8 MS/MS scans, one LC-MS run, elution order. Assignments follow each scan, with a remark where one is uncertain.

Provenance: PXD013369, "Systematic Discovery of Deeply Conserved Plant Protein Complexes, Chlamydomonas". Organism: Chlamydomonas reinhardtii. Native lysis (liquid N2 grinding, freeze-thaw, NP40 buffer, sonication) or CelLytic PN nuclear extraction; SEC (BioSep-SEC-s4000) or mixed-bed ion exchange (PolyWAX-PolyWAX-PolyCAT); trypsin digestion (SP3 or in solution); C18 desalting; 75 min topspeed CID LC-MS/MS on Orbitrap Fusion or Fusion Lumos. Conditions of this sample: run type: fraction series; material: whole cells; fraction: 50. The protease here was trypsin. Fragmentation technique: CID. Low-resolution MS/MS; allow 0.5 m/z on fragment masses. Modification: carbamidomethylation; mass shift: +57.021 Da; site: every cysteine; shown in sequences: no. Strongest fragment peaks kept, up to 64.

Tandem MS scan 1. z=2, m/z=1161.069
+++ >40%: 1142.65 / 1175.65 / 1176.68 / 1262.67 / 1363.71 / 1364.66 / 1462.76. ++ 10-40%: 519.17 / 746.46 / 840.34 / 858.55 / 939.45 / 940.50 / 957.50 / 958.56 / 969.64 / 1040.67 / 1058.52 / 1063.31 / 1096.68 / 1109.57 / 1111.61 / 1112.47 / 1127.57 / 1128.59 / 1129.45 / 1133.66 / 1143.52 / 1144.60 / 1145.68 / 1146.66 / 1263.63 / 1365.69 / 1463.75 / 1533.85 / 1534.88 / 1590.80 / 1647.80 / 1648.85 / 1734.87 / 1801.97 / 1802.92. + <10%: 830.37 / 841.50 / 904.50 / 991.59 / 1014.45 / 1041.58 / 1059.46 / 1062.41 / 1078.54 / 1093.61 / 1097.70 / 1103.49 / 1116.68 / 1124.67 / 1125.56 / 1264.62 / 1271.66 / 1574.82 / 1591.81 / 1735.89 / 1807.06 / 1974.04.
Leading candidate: ATAAAEASGGAVTSPSSSANLTAAEK as its M+1 isotope (99%)
Bond coverage: 14 of 25 | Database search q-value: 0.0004
Fragment annotation:
y5	519.17
y7	746.46
y9	904.50
y10	991.59
y11	1078.54
y12	1175.65
y13	1262.67
y14	1363.71
y15	1462.76
y16	1533.85
y17	1590.80
y18	1647.80
y19	1734.87
b11	858.55
b12	957.50
b13	1058.52
b14	1145.68
b19	1574.82
b21	1801.97
b23	1974.04
b11-H2O	840.34
b12-H2O	939.45
b14-H2O	1127.57
a11	830.37
b11-H2O M+1	841.50
b12-H2O M+1	940.50
b12 M+1	958.56
b13 M+1	1059.46
b14-H2O M+1	1128.59
b14 M+1	1146.66
y12 M+1	1176.68
y13 M+1	1263.63
y14 M+1	1364.66
y15 M+1	1463.75
y16 M+1	1534.88
y17 M+1	1591.81
y18 M+1	1648.85
y19 M+1	1735.89
b21 M+1	1802.92

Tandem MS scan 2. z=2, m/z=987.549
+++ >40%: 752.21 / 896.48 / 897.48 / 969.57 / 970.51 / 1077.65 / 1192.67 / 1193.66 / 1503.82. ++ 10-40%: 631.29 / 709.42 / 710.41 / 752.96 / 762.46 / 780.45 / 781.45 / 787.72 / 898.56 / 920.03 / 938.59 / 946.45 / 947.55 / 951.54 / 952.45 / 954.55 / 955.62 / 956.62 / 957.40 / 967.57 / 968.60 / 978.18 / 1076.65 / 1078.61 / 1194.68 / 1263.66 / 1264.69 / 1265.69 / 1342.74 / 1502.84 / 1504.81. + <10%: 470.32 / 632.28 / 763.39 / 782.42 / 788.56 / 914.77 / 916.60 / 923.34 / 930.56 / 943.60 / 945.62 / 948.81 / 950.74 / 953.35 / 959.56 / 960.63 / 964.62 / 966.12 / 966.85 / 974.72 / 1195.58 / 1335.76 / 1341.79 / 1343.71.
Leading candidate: TALLAPAAAPGAAPPAPGSTAAK as its M+2 isotope (90%)
Bond coverage: 7 of 22 | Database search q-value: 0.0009
Fragment annotation:
y7	631.29
y10	896.48
y11	967.57
y14	1192.67
y15	1263.66
y18	1502.84
y18++	752.21
y19++	787.72
b5	470.32
b8	709.42
b9	780.45
b13	1076.65
b16	1341.79
b9-H2O	762.46
b11-H2O	916.60
y7 M+1	632.28
b9-H2O M+1	763.39
y10 M+1	897.48

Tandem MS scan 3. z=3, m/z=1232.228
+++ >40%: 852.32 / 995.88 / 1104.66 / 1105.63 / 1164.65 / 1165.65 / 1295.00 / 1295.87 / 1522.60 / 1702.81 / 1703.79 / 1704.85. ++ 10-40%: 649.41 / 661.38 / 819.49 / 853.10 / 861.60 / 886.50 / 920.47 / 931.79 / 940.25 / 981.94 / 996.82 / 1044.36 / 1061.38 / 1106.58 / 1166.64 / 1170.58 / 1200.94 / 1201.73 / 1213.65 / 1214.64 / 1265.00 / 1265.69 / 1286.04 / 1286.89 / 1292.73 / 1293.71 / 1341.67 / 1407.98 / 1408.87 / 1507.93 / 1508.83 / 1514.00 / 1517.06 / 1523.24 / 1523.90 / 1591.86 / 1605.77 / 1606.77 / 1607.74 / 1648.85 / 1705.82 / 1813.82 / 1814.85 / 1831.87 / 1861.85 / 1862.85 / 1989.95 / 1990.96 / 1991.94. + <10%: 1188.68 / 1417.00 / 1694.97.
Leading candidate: LALVDHPDQ[Deamidated]DPASYSHDQPPSEQPFTGTPEEMR as its M+2 isotope (55%); LALVDHPDQDPASYSHDQ[Deamidated]PPSEQPFTGTPEEMR as its M+2 isotope (20%); LALVDHPDQDPASYSHDQPPSEQPFTGTPEEMR as its M+3 isotope (10%)
A deamidated peptide is hard to tell from a heavier isotope of the unmodified one.
Fragment annotation for the first candidate:
y5	661.38
y7	819.49
y8	920.47
y10	1164.65
y11	1292.73
y14	1605.77
y15	1702.81
y23++	1295.00
y25++	1417.00
y27++	1522.60
y28+++	1061.38
y29++	1648.85
y31+++	1170.58
b6	649.41
b8	861.60
b14	1523.90
b17	1862.85
b18	1990.96
b18++	995.88
b23++	1265.00
b28++	1517.06
b28-H2O++	1507.93
y10 M+1	1165.65
y15 M+1	1703.79
b18 M+1	1991.94

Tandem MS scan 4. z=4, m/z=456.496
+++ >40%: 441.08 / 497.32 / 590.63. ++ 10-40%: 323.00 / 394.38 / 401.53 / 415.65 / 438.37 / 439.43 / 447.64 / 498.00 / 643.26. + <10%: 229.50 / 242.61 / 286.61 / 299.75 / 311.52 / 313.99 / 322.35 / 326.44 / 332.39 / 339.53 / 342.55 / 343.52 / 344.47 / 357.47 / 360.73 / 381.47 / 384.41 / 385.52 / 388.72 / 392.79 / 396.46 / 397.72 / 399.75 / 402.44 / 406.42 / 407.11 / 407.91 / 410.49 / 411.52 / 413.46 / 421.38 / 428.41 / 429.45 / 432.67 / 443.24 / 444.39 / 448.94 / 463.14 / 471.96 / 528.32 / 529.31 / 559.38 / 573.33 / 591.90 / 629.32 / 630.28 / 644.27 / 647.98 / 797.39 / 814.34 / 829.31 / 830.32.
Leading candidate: KLGNDDWILHLDNLR as its M+1 isotope (99%)
Bond coverage: 4 of 14 | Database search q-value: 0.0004
Fragment annotation:
y7++	441.08
y8++	497.32
y9++	590.63
y9+++	394.38
y10++	647.98
b6	643.26
b6++	322.35
b7	829.31
b7++	415.65
b6 M+1	644.27
b7 M+1	830.32

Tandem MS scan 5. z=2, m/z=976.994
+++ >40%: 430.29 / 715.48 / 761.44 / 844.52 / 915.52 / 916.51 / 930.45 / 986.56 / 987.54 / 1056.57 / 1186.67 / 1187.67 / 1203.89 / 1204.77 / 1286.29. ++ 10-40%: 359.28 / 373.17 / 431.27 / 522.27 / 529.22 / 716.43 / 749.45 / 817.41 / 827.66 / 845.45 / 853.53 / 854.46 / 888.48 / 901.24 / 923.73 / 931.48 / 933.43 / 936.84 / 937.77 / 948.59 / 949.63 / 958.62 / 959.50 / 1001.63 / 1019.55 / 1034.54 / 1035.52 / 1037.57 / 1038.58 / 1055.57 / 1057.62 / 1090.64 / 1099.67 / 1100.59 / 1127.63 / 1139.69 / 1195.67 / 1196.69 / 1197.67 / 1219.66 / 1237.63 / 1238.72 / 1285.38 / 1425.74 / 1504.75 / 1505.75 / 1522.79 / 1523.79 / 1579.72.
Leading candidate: TTAYDTLSIAAEWVGPTR as its M+1 isotope (99%)
Bond coverage: 9 of 17 | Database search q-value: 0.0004
Fragment annotation:
y3	373.17
y4	430.29
y5	529.22
y6	715.48
y7	844.52
y8	915.52
y9	986.56
y10	1099.67
y11	1186.67
b8	853.53
b10	1037.57
b12	1237.63
b14	1522.79
b15	1579.72
b9-H2O	948.59
b10-H2O	1019.55
b11-H2O	1090.64
b12-H2O	1219.66
b14-H2O	1504.75
y14-H2O++ or b7-NH3	749.45
y4 M+1	431.27
y6 M+1	716.43
y7 M+1	845.45
b8 M+1	854.46
y8 M+1	916.51
b9-H2O M+1	949.63
y9 M+1	987.54
y10 M+1	1100.59
y11 M+1	1187.67
b12 M+1	1238.72
b14 M+1	1523.79

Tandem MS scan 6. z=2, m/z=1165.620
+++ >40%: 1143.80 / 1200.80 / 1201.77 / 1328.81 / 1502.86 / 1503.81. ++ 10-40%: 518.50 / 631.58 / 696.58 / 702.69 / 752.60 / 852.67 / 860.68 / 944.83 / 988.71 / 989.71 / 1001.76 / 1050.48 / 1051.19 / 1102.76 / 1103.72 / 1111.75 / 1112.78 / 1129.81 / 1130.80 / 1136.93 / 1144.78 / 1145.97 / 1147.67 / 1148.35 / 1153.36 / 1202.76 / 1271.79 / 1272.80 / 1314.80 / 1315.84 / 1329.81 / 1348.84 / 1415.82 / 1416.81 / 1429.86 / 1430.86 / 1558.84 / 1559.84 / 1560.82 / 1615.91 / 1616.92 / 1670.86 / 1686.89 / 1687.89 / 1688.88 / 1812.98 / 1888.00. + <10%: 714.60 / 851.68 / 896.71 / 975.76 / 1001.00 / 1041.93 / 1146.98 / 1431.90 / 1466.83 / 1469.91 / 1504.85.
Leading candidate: LSALESLLSSGAGPADSAALTELR as its M+1 isotope (99%)
Bond coverage: 11 of 23 | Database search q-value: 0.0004
Fragment annotation:
y4	518.50
y5	631.58
y8	860.68
y9	975.76
y11	1143.80
y12	1200.80
y13	1271.79
y14	1328.81
y15	1415.82
y16	1502.86
y17	1615.91
b7	714.60
b10	1001.76
b12	1129.81
b16	1469.91
b7-H2O	696.58
b9-H2O	896.71
b12-H2O	1111.75
b12-H2O M+1	1112.78
b12 M+1	1130.80
y11 M+1	1144.78
y12 M+1	1201.77
y13 M+1	1272.80
y14 M+1	1329.81
y15 M+1	1416.81
y16 M+1	1503.81
y17 M+1	1616.92

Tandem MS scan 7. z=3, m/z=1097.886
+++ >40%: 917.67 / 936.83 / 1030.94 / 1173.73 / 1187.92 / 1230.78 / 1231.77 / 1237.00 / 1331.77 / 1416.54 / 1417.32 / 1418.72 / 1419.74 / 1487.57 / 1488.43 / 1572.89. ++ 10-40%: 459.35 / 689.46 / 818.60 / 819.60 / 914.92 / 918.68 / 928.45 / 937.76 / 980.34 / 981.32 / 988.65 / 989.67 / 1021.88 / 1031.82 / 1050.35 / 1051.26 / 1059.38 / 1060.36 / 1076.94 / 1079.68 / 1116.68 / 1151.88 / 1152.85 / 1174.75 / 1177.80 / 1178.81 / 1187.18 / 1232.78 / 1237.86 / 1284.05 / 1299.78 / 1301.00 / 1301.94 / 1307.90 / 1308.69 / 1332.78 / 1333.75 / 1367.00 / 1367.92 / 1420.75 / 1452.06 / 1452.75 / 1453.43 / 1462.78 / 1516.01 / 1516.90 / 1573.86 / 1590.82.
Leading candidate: FWN[Deamidated]LLHTEDYVPALGAMTGGQAVEMVAAGLK as its M+1 isotope (80%); FWNLLHTEDYVPALGAMTGGQAVEMVAAGLK as its M+2 isotope (10%)
A deamidated peptide is hard to tell from a heavier isotope of the unmodified one.
Fragment annotation for the first candidate:
y5	459.35
y7	689.46
y8	818.60
y9	917.67
y10	988.65
y11	1116.68
y12	1173.73
y13	1230.78
y14	1331.77
y15	1462.78
y17	1590.82
y20++	936.83
b16++	914.92
b18++	1030.94
b22++	1187.92
b23++	1237.00
b24++	1301.94
b26++	1416.54
b27++	1452.06
b28++	1487.57
y26-H2O++	1299.78
b22-H2O++	1178.81
y8 M+1	819.60
y9 M+1	918.68
y10 M+1	989.67
y12 M+1	1174.75
y13 M+1	1231.77
y14 M+1	1332.78

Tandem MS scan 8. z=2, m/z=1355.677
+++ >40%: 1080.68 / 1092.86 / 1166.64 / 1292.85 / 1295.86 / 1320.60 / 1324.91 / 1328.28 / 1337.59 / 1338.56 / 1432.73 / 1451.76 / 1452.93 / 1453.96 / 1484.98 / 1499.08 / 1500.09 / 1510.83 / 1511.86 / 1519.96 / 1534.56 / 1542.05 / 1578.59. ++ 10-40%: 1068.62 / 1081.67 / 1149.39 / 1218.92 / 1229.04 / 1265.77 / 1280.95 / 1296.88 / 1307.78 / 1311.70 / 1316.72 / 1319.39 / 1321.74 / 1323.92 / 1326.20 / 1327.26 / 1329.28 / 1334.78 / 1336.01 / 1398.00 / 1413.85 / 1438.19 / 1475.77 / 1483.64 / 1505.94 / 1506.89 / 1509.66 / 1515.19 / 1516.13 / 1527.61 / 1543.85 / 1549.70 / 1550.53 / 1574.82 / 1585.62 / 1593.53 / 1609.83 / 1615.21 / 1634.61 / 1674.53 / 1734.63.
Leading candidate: GLELIPSENFVSASVMEAVGSVMTNK as its M+1 isotope (40%); AAAARAAAAAAGAGGGGNTASNAGNGVVGDVGR (10%)
Another sequence also explains some of the peaks.
Fragment annotation for the first candidate:
y11	1166.64
y12	1265.77
y15	1510.83
y16	1609.83
b15	1543.85
y15 M+1	1511.86